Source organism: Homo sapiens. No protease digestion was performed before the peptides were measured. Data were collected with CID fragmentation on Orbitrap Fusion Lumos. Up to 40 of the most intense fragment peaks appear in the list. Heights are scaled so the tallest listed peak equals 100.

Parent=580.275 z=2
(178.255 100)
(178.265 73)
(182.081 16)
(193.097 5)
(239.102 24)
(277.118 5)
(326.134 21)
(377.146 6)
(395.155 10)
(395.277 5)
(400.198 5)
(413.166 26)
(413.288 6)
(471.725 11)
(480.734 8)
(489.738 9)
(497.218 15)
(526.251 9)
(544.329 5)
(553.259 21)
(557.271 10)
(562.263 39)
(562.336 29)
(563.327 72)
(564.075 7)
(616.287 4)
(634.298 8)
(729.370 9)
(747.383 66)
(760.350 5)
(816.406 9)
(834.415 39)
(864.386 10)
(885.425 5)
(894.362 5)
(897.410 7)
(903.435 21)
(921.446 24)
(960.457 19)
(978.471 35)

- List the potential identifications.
  YVHSFLSSGY
Reliability: 99%

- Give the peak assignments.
  747.383: b6; 834.415: b7; 978.471: b9; 413.166: y4; 921.446: b8; 239.102: y2; 326.134: y3; 903.435: b8-H2O; 960.457: b9-H2O; 182.081: y1; 395.155: y4-H2O; 816.406: b7-H2O; 489.738: b9++; 729.370: b6-H2O; 526.251: y5; 480.734: b9-H2O++; 634.298: b5; 897.410: y8; 400.198: b3; 760.350: y7; 616.287: b5-H2O